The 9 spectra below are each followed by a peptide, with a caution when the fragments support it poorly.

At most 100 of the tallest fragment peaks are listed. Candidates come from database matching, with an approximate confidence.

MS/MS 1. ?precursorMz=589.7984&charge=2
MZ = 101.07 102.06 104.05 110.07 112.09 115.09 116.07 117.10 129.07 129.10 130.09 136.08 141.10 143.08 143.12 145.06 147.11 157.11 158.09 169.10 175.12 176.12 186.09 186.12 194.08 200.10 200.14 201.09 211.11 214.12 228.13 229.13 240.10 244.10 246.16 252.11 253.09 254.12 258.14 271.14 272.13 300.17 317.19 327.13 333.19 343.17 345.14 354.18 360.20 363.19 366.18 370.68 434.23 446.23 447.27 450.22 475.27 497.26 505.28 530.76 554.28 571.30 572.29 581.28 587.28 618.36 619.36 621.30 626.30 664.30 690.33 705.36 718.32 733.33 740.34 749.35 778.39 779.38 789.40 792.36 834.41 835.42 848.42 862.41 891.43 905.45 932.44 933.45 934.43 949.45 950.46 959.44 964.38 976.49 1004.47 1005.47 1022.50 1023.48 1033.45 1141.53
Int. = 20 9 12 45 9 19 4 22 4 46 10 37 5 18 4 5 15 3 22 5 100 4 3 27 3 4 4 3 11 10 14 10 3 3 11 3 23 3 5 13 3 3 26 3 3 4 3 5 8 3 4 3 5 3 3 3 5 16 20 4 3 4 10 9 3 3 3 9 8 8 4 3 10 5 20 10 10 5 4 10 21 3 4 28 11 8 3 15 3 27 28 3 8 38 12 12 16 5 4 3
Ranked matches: {"VQGNC[+57.0215]LATSAR isolated at M+2": "99%"}
Identified fragments:
175.12  y1
950.46  y9 13C
949.45  y9
158.09  y1-NH3
505.28  y5
101.07  imm(Q)
933.45  y9-NH3 13C
228.13  b2
246.16  y2
211.11  b2-NH3
778.39  y7
229.13  y2-NH3
112.09  imm(R-NH3)
434.23  y4
176.12  y1 13C
200.14  a2
932.44  y9-NH3
619.36  y6 13C
157.11  y1-H2O
618.36  y6
333.19  y3

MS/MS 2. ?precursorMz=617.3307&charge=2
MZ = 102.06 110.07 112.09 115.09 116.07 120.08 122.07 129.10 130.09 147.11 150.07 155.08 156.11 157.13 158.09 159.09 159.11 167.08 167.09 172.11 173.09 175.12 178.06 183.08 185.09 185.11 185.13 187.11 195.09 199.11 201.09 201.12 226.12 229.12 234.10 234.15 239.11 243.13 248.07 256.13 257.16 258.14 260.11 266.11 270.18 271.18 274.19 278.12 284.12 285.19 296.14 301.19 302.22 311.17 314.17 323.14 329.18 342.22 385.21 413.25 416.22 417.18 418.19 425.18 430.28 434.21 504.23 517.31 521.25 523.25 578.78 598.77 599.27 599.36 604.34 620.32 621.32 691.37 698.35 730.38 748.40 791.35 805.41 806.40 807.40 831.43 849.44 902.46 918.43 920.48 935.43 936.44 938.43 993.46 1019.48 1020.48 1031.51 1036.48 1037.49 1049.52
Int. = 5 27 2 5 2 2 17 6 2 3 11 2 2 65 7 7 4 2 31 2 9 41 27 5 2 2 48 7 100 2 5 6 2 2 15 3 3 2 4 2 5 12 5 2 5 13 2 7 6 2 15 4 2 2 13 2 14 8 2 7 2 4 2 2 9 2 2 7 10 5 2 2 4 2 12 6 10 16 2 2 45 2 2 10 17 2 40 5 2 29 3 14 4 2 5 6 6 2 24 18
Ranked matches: {"ALEATGSSSGAIR[+14.0157]": "40%"}
Identified fragments:
157.13  a2
185.13  b2
748.40  y8
849.44  y9
920.48  y10
1049.52  y11
691.37  y7
329.18  internal SGAI
314.17  b3
604.34  y6
430.28  y4
517.31  y5
413.25  y4-NH3
1031.51  y11-H2O
902.46  y10-H2O
102.06  imm(E)
416.22  y9-H2O²⁺
285.19  y2-NH3
385.21  b4
831.43  y9-H2O
172.11  y1-NH3
302.22  y2

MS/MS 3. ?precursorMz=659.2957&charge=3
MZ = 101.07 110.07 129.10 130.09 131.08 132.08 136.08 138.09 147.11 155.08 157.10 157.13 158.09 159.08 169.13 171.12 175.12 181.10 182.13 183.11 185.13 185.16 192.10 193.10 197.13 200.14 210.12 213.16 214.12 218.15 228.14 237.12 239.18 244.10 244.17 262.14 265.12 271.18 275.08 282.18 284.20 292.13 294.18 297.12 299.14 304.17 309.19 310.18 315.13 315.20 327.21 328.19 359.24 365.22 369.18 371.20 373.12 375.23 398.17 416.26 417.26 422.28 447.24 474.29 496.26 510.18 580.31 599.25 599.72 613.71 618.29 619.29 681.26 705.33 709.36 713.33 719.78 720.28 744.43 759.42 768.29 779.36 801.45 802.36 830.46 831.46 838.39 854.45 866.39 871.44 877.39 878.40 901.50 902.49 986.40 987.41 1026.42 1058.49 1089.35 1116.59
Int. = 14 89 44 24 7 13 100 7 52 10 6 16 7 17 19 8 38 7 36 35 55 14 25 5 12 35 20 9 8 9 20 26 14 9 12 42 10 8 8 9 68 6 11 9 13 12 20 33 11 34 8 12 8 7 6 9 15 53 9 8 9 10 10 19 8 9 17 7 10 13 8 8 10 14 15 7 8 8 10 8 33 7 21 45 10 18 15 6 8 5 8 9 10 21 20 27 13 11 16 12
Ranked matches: {"QVVIPC[+57.0215]DHC[+57.0215]SGSGMHYK isolated at M+1": "99%"}
Identified fragments:
136.08  imm(Y)
110.07  imm(H)
147.11  y1
129.10  y1-H2O
200.14  a2
768.29  y13²⁺
310.18  y2
130.09  y1-NH3
309.19  b3-H2O
228.14  b2
210.12  b2-H2O
373.12  internal PC[+57.0215]D
101.07  a1
1026.42  y9
447.24  y3
422.28  b4-H2O
510.18  internal PC[+57.0215]DH
720.28  y12²⁺ 13C
866.39  y8
327.21  b3
719.78  y12²⁺
779.36  y7

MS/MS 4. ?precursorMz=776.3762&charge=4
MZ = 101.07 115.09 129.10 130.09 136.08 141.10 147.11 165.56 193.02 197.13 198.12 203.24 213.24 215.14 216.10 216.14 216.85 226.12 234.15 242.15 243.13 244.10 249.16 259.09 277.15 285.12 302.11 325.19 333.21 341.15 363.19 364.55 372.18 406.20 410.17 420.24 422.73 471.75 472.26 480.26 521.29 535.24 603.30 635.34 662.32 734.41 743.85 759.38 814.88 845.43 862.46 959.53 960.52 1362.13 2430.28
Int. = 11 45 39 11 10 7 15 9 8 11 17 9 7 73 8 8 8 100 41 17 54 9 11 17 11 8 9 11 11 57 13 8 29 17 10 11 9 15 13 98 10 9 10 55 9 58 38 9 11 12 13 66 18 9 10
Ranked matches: {"IEEDDVEKDKLADQPQDSSPQVNTSVSK isolated at M+1": "85%"}
Identified fragments:
226.12  internal QP
480.26  y9²⁺
215.14  a2
959.53  y9
734.41  y7
341.15  internal DQP
635.34  y6
243.13  b2
234.15  y2
129.10  y1-H2O
372.18  b3
198.12  internal QP-CO
259.09  internal EE
471.75  y9-NH3²⁺
147.11  y1
862.46  y8
845.43  y8-NH3
101.07  imm(Q)
814.88  b14²⁺
325.19  internal PQV
130.09  y1-NH3
420.24  y4
333.21  y3
521.29  y5
422.73  y8-H2O²⁺

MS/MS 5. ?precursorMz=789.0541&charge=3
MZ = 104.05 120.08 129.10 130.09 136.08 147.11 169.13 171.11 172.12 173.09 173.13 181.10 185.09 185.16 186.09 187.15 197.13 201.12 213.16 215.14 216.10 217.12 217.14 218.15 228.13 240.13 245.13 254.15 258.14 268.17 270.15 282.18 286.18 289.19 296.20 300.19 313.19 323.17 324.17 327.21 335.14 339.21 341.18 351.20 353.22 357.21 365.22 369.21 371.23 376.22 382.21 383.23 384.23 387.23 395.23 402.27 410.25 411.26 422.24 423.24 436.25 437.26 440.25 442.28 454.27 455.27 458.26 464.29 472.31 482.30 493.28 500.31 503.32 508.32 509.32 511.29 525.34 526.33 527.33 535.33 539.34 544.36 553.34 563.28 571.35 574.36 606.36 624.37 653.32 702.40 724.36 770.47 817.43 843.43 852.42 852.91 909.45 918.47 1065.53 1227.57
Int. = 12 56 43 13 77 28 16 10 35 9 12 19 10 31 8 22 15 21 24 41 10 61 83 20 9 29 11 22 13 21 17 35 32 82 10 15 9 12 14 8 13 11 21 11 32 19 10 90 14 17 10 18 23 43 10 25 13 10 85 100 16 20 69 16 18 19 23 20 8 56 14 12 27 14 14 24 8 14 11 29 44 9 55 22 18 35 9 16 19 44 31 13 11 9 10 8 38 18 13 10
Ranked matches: {"VLNTTSTSGIYGNFGQANYSAAK isolated at M+1": "99%"}
Identified fragments:
289.19  y3
136.08  imm(Y)
120.08  imm(F)
129.10  y1-H2O
909.45  y9
185.16  a2
724.36  y7
240.13  internal SGI-H2O
147.11  y1
511.29  b5-H2O
213.16  b2
201.12  y2-NH3
218.15  y2
653.32  y6
376.22  y4
270.15  y5²⁺
130.09  y1-NH3
258.14  internal SGI
335.14  internal YGN
410.25  b4-H2O
852.42  y8
1227.57  y12
843.43  b9-H2O
327.21  b3

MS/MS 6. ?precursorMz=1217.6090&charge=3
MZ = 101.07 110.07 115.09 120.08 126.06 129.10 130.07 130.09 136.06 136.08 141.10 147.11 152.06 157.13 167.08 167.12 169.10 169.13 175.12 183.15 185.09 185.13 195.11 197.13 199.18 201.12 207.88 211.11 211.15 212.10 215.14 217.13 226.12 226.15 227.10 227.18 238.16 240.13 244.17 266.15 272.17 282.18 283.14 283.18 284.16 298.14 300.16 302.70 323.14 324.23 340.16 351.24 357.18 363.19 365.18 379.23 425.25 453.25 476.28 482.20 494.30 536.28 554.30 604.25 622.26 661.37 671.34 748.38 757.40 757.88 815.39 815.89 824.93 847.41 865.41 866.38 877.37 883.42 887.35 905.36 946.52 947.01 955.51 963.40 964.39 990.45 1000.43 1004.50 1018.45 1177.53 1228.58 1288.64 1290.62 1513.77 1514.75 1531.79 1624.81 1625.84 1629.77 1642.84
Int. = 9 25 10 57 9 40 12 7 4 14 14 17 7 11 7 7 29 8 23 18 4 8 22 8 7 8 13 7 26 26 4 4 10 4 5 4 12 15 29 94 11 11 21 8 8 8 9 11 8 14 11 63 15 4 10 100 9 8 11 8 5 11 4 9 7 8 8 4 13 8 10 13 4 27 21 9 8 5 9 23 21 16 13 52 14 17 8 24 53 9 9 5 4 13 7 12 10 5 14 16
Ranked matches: {"GTSSSSSSSHIPLLSTLPPAIPNAGLTLPGHSSSS[+79.9663]PK isolated at M+1": "30%", "GTSSSSSSSHIPLLSTLPPAIPNAGLTLPGHS[+79.9663]SSSPK isolated at M+1": "25%", "GTSSSSSSSHIPLLSTLPPAIPNAGLTLPGHSS[+79.9663]SSPK isolated at M+1": "20%", "GTSSSSSSSHIPLLSTLPPAIPNAGLTLPGHSSS[+79.9663]SPK isolated at M+1": "10%"}
Positional isomers that this scan does not fully resolve.
Identified fragments (top candidate):
379.23  internal LPPA
266.15  internal PPA
1018.45  b11
963.40  y9
129.10  y1-H2O
244.17  y2
110.07  imm(H)
1004.50  y20²⁺
905.36  b10
283.14  internal PNA
865.41  y9-H3PO4
990.45  a11
147.11  y1
1642.84  b17
1629.77  y16
324.23  internal IPL
955.51  y20-H3PO4²⁺
815.89  y16²⁺ 13C
1531.79  y16-H3PO4
340.16  internal PNAG
282.18  internal PAI
815.39  y16²⁺
1624.81  b17-H2O
1177.53  y11
887.35  b10-H2O
1228.58  b13
1000.43  b11-H2O
877.37  a10
482.20  y9²⁺
671.34  b14²⁺
453.25  internal PNAGL
130.09  y1-NH3
226.15  y2-H2O
1290.62  y12
554.30  internal PNAGLT

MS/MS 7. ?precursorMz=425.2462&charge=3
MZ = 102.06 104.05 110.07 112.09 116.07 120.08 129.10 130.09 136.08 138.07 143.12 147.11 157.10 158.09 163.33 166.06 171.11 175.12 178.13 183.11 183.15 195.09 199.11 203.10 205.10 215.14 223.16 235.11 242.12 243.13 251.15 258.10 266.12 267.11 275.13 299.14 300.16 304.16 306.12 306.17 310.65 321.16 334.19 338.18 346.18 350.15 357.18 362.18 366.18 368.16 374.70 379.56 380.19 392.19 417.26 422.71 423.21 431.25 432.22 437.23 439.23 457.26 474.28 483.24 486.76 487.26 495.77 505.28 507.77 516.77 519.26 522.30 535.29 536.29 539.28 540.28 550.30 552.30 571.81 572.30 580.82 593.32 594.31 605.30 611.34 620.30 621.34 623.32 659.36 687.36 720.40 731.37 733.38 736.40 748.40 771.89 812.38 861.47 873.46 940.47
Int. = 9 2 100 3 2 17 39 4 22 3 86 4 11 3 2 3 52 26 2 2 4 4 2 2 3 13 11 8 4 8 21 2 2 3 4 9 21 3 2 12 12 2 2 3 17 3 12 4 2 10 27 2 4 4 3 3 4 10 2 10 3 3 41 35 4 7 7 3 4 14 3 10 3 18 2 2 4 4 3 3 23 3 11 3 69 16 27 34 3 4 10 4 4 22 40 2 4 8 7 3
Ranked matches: {"IGLEIHHGNRK": "90%"}
Identified fragments:
110.07  imm(H)
143.12  a2
611.34  y5
171.11  b2
474.28  y4
748.40  y6
129.10  y1-H2O
374.70  y6²⁺
580.82  y10²⁺
300.16  internal GLE
251.15  internal IH
215.14  internal LE-CO
306.17  y5²⁺
223.16  internal IH-CO
594.31  y5-NH3
431.25  y7²⁺
102.06  imm(E)
243.13  internal LE
861.47  y7
487.26  y8-NH3²⁺
495.77  y8²⁺
362.18  internal EIH-H2O
380.19  internal EIH
552.30  y9²⁺
147.11  y1
486.76  y8-H2O²⁺
275.13  internal HH
130.09  y1-NH3
731.37  y6-NH3
195.09  internal HG
112.09  imm(R-NH3)
572.30  y10-NH3²⁺
417.26  y3
457.26  y4-NH3
571.81  y10-H2O²⁺

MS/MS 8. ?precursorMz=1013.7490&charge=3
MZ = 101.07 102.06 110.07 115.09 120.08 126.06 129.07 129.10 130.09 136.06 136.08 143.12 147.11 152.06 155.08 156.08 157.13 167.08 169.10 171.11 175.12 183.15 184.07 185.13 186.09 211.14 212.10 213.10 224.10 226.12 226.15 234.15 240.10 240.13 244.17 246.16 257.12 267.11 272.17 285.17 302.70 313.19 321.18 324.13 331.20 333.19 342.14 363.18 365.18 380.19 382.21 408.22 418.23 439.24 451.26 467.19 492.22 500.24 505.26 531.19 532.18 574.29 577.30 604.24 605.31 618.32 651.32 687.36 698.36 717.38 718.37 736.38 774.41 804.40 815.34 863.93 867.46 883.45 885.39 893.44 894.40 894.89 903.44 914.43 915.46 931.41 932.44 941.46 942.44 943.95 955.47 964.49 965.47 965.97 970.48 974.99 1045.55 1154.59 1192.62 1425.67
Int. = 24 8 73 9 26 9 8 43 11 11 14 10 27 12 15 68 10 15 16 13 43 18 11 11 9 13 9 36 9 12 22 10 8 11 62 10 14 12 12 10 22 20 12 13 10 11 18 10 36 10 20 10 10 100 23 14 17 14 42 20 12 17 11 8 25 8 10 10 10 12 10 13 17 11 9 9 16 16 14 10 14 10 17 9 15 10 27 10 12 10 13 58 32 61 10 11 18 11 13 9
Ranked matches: {"QGTM[+15.9949]DPGAHELPGS[+79.9663]DTEDHYSDAISSPK isolated at M+1": "35%", "QGTM[+15.9949]DPGAHELPGSDT[+79.9663]EDHYSDAISSPK isolated at M+1": "20%", "QGT[+79.9663]M[+15.9949]DPGAHELPGSDTEDHYSDAISSPK isolated at M+1": "10%", "QGTM[+15.9949]DPGAHELPGSDTEDHYS[+79.9663]DAISSPK isolated at M+1": "10%"}
Positional isomers that this scan does not fully resolve.
Identified fragments (top candidate):
110.07  imm(H)
244.17  y2
129.10  y1-H2O
147.11  y1
101.07  a1
226.15  y2-H2O
531.19  b5-H2O
313.19  y3-H2O
894.40  y17-H3PO4²⁺
136.08  imm(Y)
532.18  b5-NH3
717.38  y7
130.09  y1-NH3
804.40  y8
418.23  y4
331.20  y3
186.09  b2
102.06  imm(E)

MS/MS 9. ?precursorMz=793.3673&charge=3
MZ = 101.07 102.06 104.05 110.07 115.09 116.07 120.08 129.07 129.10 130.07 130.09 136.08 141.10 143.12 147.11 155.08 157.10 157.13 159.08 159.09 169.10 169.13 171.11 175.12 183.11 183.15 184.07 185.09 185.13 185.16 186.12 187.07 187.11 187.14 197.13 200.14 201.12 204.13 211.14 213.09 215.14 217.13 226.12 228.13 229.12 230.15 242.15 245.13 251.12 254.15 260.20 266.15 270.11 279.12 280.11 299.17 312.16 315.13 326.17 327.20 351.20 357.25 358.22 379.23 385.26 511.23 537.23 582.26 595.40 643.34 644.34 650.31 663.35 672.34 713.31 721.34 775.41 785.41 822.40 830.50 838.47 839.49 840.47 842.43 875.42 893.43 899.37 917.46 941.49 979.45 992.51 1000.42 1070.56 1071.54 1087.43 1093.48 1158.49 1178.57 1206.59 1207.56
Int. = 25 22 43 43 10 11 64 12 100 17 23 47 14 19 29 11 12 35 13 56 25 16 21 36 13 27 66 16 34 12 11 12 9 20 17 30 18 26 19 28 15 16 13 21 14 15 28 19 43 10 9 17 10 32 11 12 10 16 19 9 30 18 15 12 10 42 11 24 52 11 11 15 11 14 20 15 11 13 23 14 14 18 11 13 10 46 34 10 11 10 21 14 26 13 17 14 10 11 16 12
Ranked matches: {"LAGADPFLGVEM[+15.9949]ASTGEMAC[+57.0215]FGK isolated at M+3": "99%"}
Identified fragments:
129.10  y1-H2O
120.08  imm(F)
104.05  imm(M)
511.23  y4
157.13  a2
185.13  b2
899.37  y8
351.20  y3
147.11  y1
242.15  b3
204.13  y2
1070.56  b11
582.26  y5
130.09  y1-NH3
102.06  imm(E)
713.31  y6
315.13  internal AGAD
672.34  b7
1000.42  y9
842.43  b9
785.41  b8
643.34  internal PFLGVE
941.49  b10
644.34  a7
186.12  y2-H2O
1158.49  y11
187.11  y2-NH3

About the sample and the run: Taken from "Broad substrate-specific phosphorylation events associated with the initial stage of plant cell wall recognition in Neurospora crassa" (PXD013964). The sample is from Neurospora crassa. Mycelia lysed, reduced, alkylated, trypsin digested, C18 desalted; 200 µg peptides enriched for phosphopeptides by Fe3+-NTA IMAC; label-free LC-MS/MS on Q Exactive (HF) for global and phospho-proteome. The peptides result from digestion with trypsin.